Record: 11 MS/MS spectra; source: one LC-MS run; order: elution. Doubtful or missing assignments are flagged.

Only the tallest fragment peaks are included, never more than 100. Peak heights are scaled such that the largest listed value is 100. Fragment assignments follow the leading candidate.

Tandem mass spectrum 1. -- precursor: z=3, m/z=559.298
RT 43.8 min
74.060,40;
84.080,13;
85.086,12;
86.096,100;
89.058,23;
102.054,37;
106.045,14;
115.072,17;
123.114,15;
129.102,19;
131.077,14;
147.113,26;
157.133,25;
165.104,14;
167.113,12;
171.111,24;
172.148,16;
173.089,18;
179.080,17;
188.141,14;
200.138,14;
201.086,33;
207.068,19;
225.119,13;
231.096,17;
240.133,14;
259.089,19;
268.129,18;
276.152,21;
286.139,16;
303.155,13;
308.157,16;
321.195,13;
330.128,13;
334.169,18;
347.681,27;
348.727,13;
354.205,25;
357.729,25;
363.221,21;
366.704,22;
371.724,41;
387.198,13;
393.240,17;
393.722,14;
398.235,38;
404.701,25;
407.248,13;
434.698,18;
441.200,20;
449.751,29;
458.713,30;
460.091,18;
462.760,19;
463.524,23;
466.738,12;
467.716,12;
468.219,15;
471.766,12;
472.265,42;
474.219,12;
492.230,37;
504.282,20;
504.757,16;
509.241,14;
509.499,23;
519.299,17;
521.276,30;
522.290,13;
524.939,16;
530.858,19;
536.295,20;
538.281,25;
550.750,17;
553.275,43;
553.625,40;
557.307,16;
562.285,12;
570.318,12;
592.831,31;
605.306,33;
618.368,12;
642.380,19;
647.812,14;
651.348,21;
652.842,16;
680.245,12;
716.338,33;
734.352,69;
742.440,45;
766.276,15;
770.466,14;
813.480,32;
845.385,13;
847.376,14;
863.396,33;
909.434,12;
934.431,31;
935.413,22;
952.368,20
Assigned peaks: 74.060 (y1 2+), 84.080 (K-NH3 immonium), 86.096 (L/I immonium), 102.054 (E immonium), 129.102 (y1-H2O), 147.113 (y1), 276.152 (y2), 303.155 (y5 2+), 330.128 (internal AEE), 371.724 (b6 2+), 398.235 (b7-H2O 2+), 407.248 (b7 2+), 458.713 (y8-H2O 2+), 462.760 (b8-H2O 2+), 467.716 (y8 2+), 471.766 (b8 2+), 474.219 (y4-H2O), 492.230 (y4), 509.241 (y9-H2O 2+), 536.295 (b9 2+), 553.625 (prec-NH3 3+), 592.831 (b10 2+), 605.306 (y5), 716.338 (y6-H2O), 734.352 (y6), 742.440 (b6), 813.480 (b7), 845.385 (y7-H2O), 863.396 (y7), 934.431 (y8)
Hits:
* K[Carbamyl]KLDLTAEELSEEK - about even
* KK[Carbamyl]LDLTAEELSEEK - less likely
* [Carbamyl]-KKLDLTAEELSEEK - less likely
Observed mass: 1674.872 Da

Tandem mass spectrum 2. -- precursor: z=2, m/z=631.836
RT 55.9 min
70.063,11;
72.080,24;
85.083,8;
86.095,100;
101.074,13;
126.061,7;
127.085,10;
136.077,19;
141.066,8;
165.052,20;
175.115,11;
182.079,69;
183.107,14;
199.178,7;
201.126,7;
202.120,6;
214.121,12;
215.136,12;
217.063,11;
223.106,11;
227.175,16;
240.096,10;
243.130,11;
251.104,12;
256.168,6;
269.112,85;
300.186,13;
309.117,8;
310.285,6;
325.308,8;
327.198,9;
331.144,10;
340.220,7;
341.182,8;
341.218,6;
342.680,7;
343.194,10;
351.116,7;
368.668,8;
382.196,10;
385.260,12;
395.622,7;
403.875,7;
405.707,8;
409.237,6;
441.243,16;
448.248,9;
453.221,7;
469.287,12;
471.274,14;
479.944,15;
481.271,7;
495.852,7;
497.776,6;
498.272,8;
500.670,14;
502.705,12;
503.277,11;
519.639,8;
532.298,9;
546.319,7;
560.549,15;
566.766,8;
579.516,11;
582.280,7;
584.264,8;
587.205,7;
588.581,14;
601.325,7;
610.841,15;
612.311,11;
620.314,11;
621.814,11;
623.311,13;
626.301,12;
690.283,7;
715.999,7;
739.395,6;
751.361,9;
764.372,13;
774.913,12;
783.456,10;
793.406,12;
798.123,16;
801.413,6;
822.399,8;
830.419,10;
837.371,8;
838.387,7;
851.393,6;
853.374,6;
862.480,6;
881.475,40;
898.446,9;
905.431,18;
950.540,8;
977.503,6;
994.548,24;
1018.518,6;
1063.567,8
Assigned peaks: 70.063 (P immonium), 86.095 (L/I immonium), 136.077 (Y immonium), 182.079 (y1), 199.178 (a2), 227.175 (b2), 251.104 (y2-H2O), 269.112 (y2), 341.182 (internal PTAA), 341.218 (b3), 343.194 (internal AALS), 382.196 (y3), 623.311 (prec-NH3 2+), 739.395 (b7), 793.406 (y8), 881.475 (b9), 994.548 (b10), 1063.567 (b11-H2O)
Hits:
* IINEPTAAALSY - almost certain
Mods: none
Bonds covered: 7 of 11
Observed mass: 1261.657 Da
Stretches of unproven order: P5-A7

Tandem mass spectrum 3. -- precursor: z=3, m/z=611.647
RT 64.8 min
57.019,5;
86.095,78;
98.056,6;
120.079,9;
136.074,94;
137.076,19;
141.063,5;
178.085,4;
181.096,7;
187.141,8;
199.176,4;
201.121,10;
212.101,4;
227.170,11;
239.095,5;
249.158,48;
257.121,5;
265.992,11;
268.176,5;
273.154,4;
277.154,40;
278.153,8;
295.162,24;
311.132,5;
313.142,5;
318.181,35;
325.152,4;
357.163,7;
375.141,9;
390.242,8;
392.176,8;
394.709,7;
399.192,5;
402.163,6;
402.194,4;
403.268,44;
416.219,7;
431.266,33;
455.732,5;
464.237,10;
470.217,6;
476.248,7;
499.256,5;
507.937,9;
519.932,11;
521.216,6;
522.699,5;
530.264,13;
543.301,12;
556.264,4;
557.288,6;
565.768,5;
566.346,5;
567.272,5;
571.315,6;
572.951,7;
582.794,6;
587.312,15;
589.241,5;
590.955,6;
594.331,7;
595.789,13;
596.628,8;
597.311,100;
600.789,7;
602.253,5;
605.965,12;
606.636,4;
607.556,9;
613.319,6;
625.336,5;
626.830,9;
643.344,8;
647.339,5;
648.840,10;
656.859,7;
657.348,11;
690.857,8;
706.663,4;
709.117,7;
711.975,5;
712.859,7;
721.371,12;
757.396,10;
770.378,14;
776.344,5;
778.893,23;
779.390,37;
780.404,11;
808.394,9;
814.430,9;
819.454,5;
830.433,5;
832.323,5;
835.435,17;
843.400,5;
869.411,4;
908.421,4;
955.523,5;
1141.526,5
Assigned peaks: 86.095 (L/I immonium), 120.079 (F immonium), 136.074 (Y immonium), 249.158 (a2), 257.121 (y5-NH3 2+), 277.154 (b2), 392.176 (b3), 399.192 (y4-NH3), 402.194 (internal EK[Carbamyl]T), 416.219 (y4), 455.732 (y8-NH3 2+), 464.237 (y8 2+), 521.216 (b4), 530.264 (y5), 557.288 (y14 3+), 571.315 (y10 2+), 595.789 (b9 2+), 605.965 (prec-NH3 3+), 625.336 (y6-H2O), 643.344 (y6), 656.859 (y11 2+), 712.859 (y12-NH3 2+), 721.371 (y12 2+), 770.378 (y13-NH3 2+), 776.344 (b6-NH3), 778.893 (y13 2+), 779.390 (y13 2+ iso1), 780.404 (y7), 835.435 (y14 2+)
Hits:
* YLDEK[Carbamyl]TIFHLNPSGR - more likely than not
Observed mass: 1831.919 Da

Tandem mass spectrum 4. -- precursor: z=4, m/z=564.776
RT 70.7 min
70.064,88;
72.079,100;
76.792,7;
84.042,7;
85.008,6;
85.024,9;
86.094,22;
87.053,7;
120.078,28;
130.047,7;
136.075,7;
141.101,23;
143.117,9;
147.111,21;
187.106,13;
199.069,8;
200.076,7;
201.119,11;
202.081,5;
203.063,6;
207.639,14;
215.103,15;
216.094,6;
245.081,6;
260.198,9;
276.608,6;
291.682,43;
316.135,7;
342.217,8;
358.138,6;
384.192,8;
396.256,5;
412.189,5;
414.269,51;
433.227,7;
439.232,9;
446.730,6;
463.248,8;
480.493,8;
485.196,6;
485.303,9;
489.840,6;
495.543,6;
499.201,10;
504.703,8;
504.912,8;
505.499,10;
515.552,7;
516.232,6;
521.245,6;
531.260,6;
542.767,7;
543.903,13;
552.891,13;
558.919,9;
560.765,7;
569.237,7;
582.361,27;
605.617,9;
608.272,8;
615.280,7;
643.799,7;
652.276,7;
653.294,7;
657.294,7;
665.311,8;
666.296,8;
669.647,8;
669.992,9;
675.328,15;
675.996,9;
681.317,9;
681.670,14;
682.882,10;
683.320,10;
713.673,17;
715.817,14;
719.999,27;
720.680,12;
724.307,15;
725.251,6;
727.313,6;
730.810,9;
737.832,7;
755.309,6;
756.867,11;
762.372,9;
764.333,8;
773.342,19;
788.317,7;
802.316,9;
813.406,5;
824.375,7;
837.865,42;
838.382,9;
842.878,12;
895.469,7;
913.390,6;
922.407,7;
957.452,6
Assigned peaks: 70.064 (P immonium), 72.079 (V immonium), 86.094 (L/I immonium), 120.078 (F immonium), 147.111 (y1), 187.106 (a2), 207.639 (y4 2+), 215.103 (b2), 260.198 (y2), 291.682 (y6 2+), 396.256 (y4-H2O), 412.189 (b4-H2O), 414.269 (y4), 485.303 (y5), 582.361 (y6), 683.320 (y13 2+), 727.313 (b7-NH3), 756.867 (y14 2+), 813.406 (y15 2+)
Hits:
* VDTNSNLFTTVTVDEPAPGLK, carrying a calcium ion in place of two protons (+37.947 Da) at an undetermined site - about even
Observed mass: 2255.075 Da

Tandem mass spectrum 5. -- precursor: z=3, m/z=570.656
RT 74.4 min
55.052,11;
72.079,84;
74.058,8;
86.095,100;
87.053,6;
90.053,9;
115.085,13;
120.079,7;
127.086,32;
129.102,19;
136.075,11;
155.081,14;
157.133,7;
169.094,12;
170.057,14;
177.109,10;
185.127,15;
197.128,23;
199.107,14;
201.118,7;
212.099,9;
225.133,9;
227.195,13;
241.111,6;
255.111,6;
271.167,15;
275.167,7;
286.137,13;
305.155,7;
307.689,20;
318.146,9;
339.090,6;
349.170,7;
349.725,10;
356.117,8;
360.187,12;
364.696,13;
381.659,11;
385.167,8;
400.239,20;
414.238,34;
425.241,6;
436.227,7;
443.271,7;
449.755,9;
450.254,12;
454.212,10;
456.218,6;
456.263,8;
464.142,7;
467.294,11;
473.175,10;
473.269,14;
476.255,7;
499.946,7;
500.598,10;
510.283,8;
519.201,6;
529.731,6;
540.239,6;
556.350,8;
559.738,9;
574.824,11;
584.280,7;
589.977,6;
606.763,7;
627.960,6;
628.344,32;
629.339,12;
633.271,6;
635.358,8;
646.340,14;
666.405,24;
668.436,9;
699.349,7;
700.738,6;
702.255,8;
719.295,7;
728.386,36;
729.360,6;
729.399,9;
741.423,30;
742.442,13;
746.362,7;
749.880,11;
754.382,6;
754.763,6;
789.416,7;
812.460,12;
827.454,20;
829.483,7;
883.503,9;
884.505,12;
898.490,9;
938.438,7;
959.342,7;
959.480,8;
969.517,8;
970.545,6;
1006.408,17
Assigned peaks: 72.079 (V immonium), 74.058 (y1 2+), 86.095 (L/I immonium), 120.079 (F immonium), 129.102 (y1-H2O), 136.075 (Y immonium), 169.094 (b2-NH3), 225.133 (b3-H2O), 286.137 (internal IGD), 364.696 (b8 2+), 414.238 (b9 2+), 425.241 (b5-H2O), 449.755 (b10 2+), 476.255 (b11-H2O 2+), 556.350 (b6), 628.344 (y4), 728.386 (b8), 741.423 (y5), 812.460 (y6), 827.454 (b9), 883.503 (y7), 898.490 (b10), 969.517 (b11)
Hits:
* KGGLSIGDVAAIYK[Carbamyl]FK - less likely
* KGGLSIGDVAAIYKFK[Carbamyl] - less likely
Observed mass: 1708.946 Da

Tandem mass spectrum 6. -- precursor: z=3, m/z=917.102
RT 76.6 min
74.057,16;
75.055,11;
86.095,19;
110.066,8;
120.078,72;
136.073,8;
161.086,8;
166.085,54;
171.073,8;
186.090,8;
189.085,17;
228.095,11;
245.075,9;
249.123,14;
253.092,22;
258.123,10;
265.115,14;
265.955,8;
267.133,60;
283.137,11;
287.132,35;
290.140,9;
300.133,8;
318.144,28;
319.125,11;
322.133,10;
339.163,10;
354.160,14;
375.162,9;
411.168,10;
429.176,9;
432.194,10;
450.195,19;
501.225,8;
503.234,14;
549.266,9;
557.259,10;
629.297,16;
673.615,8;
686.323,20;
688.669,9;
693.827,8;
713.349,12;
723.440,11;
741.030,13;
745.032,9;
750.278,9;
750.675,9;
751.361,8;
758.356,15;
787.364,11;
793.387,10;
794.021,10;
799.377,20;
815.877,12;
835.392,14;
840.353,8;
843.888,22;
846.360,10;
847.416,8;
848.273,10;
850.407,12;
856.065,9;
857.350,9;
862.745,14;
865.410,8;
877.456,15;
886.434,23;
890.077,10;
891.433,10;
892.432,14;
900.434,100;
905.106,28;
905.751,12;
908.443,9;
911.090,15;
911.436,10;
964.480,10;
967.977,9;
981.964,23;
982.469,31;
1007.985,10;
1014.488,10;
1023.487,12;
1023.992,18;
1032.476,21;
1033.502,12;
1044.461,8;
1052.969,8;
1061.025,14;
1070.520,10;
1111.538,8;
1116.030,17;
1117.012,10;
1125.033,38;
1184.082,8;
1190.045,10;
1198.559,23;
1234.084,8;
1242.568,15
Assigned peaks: 86.095 (L/I immonium), 120.078 (F immonium), 136.073 (Y immonium), 166.085 (y1), 189.085 (internal ST), 245.075 (internal DE), 249.123 (y2-H2O), 253.092 (b2), 265.115 (internal YT), 267.133 (y2), 287.132 (internal TGQ), 354.160 (y3), 411.168 (b4), 450.195 (internal YTGQ), 501.225 (y4), 629.297 (y5), 686.323 (y6), 693.827 (b13 2+), 751.361 (b7), 758.356 (b14 2+), 787.364 (y7), 835.392 (b16-NH3 2+), 843.888 (b16 2+), 847.416 (b8-H2O), 865.410 (b8), 891.433 (b17-H2O 2+), 900.434 (b17 2+), 911.090 (prec-H2O 3+), 911.436 (prec-NH3 3+), 964.480 (b9), 981.964 (b18 2+), 982.469 (b18 2+ iso1), 1023.487 (b19-H2O 2+), 1023.992 (b19-NH3 2+), 1032.476 (b19 2+), 1111.538 (y20-H2O 2+), 1116.030 (b21-H2O 2+), 1125.033 (b21 2+), 1190.045 (b22-NH3 2+), 1198.559 (b22 2+)
Hits:
* DHASVQINVGHLDENGIYTGQFSTF - almost certain
Mods: none
Bonds covered: 16 of 24
Observed mass: 2748.284 Da
Stretches of unproven order: D1-H2, A3-S4, V5-I7, G10-D13, N15-G16

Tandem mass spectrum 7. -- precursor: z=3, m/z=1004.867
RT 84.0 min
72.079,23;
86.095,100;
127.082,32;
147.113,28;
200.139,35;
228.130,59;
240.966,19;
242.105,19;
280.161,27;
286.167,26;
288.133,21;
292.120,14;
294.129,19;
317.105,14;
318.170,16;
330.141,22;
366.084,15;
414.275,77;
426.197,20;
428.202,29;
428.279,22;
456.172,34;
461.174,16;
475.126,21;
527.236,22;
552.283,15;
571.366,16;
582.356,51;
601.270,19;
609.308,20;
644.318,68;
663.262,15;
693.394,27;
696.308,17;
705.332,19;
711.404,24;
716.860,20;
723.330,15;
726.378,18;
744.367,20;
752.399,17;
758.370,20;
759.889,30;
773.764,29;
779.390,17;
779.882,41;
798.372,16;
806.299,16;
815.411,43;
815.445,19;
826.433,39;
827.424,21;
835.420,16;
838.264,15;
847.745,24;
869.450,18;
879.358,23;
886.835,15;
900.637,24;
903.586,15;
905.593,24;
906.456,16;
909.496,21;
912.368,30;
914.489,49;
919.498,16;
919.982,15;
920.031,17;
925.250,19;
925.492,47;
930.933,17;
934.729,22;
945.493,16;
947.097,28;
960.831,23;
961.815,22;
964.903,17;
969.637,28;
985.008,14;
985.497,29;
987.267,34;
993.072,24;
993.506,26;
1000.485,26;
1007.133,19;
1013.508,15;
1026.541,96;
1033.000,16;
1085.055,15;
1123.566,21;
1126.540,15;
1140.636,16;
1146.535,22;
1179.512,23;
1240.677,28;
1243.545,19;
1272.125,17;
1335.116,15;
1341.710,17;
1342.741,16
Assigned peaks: 72.079 (V immonium), 86.095 (L/I immonium), 147.113 (y1), 200.139 (a2), 228.130 (b2), 414.275 (y4), 527.236 (b5-H2O), 582.356 (y6), 644.318 (b6), 693.394 (y7-H2O), 711.404 (y7), 723.330 (b13 2+), 779.882 (b14 2+), 815.411 (b7), 826.433 (y8), 827.424 (b15-H2O 2+), 914.489 (b8), 925.492 (y9), 985.008 (b18-H2O 2+), 985.497 (b18-NH3 2+), 1026.541 (y10), 1085.055 (b20-H2O 2+), 1240.677 (y12), 1341.710 (y13)
Hits:
* NITTDVK[Carbamyl]VDTNSNLLTTITVDEPAPGLK - highly likely
Mods: carbamylation on K7
Bonds covered: 15 of 27
Observed mass: 3011.579 Da
Stretches of unproven order: N1-I2, T3-V6, D9-N13, T17-I18, P23-A24, P25-L27

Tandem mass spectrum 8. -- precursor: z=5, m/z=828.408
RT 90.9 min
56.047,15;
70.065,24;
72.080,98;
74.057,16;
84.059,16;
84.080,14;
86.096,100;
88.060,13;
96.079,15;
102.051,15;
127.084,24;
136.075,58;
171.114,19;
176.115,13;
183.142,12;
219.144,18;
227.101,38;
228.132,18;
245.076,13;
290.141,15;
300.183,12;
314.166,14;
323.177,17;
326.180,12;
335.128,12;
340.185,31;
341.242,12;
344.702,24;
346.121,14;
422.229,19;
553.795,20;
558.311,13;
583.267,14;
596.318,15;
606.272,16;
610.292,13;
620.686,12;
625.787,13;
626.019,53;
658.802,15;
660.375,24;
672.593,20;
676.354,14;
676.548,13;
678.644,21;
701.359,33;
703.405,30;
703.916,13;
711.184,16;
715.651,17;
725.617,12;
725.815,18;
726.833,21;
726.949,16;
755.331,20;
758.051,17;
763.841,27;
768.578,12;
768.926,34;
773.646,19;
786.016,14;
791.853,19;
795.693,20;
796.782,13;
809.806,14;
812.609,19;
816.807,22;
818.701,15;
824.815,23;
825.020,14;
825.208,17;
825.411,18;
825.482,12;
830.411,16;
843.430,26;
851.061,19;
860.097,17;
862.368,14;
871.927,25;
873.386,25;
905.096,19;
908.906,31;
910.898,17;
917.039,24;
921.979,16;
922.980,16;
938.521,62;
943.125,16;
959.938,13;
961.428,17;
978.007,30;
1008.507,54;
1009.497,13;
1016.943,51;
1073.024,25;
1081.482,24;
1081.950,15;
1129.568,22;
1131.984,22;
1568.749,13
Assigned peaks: nothing assigned
Hits: unassigned
Observed mass: 4137.004 Da

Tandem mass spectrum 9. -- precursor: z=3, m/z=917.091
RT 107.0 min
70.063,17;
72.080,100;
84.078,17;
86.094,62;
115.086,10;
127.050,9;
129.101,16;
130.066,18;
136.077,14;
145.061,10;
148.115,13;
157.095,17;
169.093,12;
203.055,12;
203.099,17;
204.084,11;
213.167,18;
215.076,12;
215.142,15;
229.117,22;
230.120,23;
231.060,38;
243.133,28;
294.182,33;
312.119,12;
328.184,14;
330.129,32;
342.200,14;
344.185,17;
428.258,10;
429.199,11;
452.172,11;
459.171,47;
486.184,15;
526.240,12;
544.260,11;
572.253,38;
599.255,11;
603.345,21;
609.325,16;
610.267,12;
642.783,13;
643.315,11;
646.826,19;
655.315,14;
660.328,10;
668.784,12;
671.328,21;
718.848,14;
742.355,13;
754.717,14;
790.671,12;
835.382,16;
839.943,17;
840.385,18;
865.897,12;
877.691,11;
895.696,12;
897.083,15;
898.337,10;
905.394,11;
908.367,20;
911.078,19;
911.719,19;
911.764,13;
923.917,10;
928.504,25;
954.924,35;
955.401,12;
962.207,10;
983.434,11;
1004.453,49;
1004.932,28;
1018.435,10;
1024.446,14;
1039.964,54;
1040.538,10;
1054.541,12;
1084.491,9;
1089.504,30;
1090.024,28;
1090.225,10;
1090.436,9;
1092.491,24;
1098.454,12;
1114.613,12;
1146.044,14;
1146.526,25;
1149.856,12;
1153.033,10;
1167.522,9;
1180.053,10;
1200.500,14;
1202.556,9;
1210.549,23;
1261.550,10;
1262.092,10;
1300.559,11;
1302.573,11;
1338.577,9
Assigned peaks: 70.063 (P immonium), 72.080 (V immonium), 86.094 (L/I immonium), 129.101 (y1-H2O), 136.077 (Y immonium), 231.060 (b2), 294.182 (y2), 312.119 (b3-H2O), 330.129 (b3), 342.200 (internal VEL), 459.171 (b4), 544.260 (a5), 572.253 (b5), 671.328 (b6), 742.355 (b7), 911.078 (prec-H2O 3+), 954.924 (y15 2+), 983.434 (y7), 1004.453 (y16 2+), 1039.964 (y17 2+), 1089.504 (y18 2+), 1092.491 (b10), 1098.454 (y8), 1146.044 (y19 2+), 1210.549 (y20 2+), 1300.559 (y10)
Hits:
* DDVELVAVNDPFITTDYMTYMFK with a sodium ion in place of a proton (+21.982 Da); the site is not settled - highly likely
Observed mass: 2748.251 Da

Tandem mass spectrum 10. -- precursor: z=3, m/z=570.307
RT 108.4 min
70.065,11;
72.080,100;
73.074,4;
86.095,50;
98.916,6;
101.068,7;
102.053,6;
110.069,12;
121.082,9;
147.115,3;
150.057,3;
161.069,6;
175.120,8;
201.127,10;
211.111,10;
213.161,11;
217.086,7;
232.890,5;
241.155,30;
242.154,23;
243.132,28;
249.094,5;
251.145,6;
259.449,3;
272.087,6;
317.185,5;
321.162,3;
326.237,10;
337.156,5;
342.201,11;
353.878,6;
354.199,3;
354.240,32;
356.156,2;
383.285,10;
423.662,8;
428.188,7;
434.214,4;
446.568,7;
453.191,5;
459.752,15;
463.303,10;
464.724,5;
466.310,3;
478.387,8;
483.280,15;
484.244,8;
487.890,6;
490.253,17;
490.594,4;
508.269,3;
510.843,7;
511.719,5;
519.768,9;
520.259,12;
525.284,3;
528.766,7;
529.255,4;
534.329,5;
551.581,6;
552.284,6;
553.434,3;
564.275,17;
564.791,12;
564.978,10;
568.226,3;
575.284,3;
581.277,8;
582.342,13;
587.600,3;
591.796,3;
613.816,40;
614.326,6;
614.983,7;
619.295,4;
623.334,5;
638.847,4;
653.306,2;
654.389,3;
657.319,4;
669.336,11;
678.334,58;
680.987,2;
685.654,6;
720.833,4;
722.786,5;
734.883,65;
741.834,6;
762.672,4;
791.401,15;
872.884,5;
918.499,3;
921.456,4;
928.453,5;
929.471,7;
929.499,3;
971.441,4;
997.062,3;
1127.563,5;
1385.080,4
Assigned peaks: 72.080 (V immonium), 86.095 (L/I immonium), 110.069 (H immonium), 175.120 (y1), 213.161 (a2), 241.155 (b2), 243.132 (internal LE), 342.201 (internal VLE), 354.240 (b3), 459.752 (b8 2+), 483.280 (b4), 490.253 (y13 3+), 519.768 (y9-H2O 2+), 520.259 (y9-NH3 2+), 528.766 (y9 2+), 564.275 (y10 2+), 582.342 (b5), 613.816 (y11 2+), 669.336 (y12-H2O 2+), 678.334 (y6), 734.883 (y13 2+), 791.401 (y7), 918.499 (b8), 928.453 (y8), 1127.563 (y10)
Hits:
* [Formyl]-LVLEVAQHLGESMVR - more likely than not
Observed mass: 1707.899 Da

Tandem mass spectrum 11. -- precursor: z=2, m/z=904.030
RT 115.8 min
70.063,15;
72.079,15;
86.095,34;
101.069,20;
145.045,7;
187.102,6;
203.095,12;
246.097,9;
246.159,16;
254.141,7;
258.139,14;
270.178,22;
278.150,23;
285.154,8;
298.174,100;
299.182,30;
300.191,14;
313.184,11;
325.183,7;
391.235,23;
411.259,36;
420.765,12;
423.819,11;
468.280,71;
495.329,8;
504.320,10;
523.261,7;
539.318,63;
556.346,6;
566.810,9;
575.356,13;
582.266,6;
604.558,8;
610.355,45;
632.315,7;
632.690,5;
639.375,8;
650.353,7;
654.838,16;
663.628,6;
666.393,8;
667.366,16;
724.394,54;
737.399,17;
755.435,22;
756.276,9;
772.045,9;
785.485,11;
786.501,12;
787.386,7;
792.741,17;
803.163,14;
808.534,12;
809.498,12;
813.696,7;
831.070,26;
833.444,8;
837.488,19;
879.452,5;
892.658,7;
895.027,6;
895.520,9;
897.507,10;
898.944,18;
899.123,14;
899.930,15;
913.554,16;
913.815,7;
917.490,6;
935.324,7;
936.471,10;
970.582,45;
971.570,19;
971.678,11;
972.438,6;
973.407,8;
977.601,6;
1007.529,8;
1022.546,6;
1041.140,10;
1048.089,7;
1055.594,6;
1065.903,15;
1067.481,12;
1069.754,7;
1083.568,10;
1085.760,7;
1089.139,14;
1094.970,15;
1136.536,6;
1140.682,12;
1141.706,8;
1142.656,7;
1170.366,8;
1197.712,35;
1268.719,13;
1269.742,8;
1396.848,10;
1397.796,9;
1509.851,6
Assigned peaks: 70.063 (P immonium), 72.079 (V immonium), 86.095 (L/I immonium), 101.069 (Q immonium), 270.178 (a3), 278.150 (y2), 285.154 (internal GGIG), 298.174 (b3), 313.184 (internal LGAA), 391.235 (y3), 411.259 (b4), 468.280 (b5), 504.320 (y4), 539.318 (b6), 575.356 (y5), 610.355 (b7), 667.366 (b8), 724.394 (b9), 755.435 (y16 2+), 785.485 (y7), 837.488 (b10), 895.027 (prec-H2O 2+), 895.520 (prec-NH3 2+), 913.554 (y8), 970.582 (y9), 1022.546 (b12), 1140.682 (y11), 1197.712 (y12), 1268.719 (y13)
Hits:
* [Formyl]-VAVLGAAGGIGQPLALLMK - highly likely
Mods: formylation on the N-terminus
Bonds covered: 14 of 18
Observed mass: 1806.045 Da
Stretches of unproven order: V1-V3, P13-L14, M18-K19

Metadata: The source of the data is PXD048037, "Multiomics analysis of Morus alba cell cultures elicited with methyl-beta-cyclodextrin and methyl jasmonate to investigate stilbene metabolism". Origin (species): Morus alba. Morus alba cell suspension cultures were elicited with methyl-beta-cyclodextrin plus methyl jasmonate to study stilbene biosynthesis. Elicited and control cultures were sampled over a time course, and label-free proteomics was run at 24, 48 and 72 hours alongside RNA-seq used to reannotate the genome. Conditions of this sample: material: suspension culture cells; extract: total protein, phenol extraction, tryptic digest. The digest was prepared with trypsin. MS instrument: 6550 iFunnel Q-TOF LC/MS | fragmentation: CID.